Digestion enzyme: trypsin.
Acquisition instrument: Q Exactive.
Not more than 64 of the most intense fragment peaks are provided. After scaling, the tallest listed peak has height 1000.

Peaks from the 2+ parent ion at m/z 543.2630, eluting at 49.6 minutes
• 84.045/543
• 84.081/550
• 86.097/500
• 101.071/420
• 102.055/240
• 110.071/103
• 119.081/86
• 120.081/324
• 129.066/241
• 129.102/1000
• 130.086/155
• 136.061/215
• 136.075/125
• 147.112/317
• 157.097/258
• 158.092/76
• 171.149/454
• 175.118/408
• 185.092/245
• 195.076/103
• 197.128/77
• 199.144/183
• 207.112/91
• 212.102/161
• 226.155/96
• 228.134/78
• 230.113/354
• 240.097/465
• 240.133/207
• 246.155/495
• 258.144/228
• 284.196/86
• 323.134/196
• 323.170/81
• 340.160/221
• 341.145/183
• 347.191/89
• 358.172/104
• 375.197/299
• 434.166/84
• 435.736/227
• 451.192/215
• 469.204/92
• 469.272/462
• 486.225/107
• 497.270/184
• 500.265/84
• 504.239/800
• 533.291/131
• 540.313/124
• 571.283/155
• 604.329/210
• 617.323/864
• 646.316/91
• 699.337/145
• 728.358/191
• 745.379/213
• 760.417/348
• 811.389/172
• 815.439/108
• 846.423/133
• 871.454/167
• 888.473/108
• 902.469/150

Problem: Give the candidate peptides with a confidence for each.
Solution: [-17.0265]-QQTQIEEAR
Match confidence: 0.99

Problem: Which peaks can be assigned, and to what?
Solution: a1 (84.05); immonium L/I (86.10); immonium Q (101.07); immonium E (102.06); y1-NH3 (158.09); y1 (175.12); a2 (212.10); b2 (240.10); y2 (246.16); b3-H2O (323.13); b3 (341.15); y3-NH3 (358.17); y3 (375.20); b4-H2O (451.19); b4 (469.20); y4-H2O (486.23); y4 (504.24); y5 (617.32); y6-NH3 (728.36); y6 (745.38); y7 (846.42)
Likely co-fragmented peptide: SPSFQAPPQK (2+), giving y1 (147.11); b2 (185.09); y4 (469.27); y5 (540.31); y7 (815.44); y8 (902.47)